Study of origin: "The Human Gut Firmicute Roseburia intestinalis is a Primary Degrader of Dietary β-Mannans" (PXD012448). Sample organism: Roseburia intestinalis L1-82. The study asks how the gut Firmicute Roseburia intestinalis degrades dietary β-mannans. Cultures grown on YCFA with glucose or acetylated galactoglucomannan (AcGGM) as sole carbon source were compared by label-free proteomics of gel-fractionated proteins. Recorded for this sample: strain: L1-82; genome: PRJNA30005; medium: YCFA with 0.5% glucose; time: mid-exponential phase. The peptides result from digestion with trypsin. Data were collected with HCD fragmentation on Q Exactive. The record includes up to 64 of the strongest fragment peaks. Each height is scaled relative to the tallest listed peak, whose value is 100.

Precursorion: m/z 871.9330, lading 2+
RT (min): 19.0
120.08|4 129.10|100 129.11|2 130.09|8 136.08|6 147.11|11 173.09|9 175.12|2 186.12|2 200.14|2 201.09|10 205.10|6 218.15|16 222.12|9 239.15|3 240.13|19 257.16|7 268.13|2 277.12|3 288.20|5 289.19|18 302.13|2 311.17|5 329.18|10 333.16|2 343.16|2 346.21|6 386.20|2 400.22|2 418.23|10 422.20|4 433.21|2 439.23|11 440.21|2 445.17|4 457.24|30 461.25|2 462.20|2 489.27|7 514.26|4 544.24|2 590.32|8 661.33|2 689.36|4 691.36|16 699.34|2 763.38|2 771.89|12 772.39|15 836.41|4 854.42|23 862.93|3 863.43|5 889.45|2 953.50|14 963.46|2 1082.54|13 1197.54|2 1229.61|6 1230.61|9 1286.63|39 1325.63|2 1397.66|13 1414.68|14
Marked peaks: imm(F) = 120.08, y1-H2O = 129.10, y1-NH3 = 130.09, imm(Y) = 136.08, y1 = 147.11, a2 = 173.09, y2-H2O = 200.14, b2 = 201.09, internal GF = 205.10, y2 = 218.15, internal KQ = 257.16, internal FE = 277.12, y3 = 289.19, internal TAE = 302.13, b3-H2O = 311.17, b3 = 329.18, internal QGF = 333.16, internal AEAA = 343.16, internal EKQ = 386.20, y4-H2O = 400.22, y4 = 418.23, internal GFEV = 433.21, b4-H2O = 439.23, b4-NH3 = 440.21, b4 = 457.24, internal KQGF = 461.25, internal QGFE = 462.20, y5 = 489.27, b5 = 514.26, y6 = 590.32, b6 = 661.33, y7 = 691.36, y14-NH3(2+) = 763.38, y14(2+) = 771.89, y14(2+) iso1 = 772.39, y15(2+) = 836.41, y8 = 854.42, prec-H2O(2+) = 862.93, prec-NH3(2+) = 863.43, b8 = 889.45, y9 = 953.50, y10 = 1082.54, y11 = 1229.61, y11 iso1 = 1230.61, y12 = 1286.63, b12 = 1325.63, y13-NH3 = 1397.66, y13 = 1414.68
Best hit: AEKQGFEVYTTAEAAK, 0.99
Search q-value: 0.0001 | Protein: Ketol-acid reductoisomerase (NADP(+)) (ilvC, C7GFH3) | Position in protein: 58-73 | Residues whose order the peaks leave open: none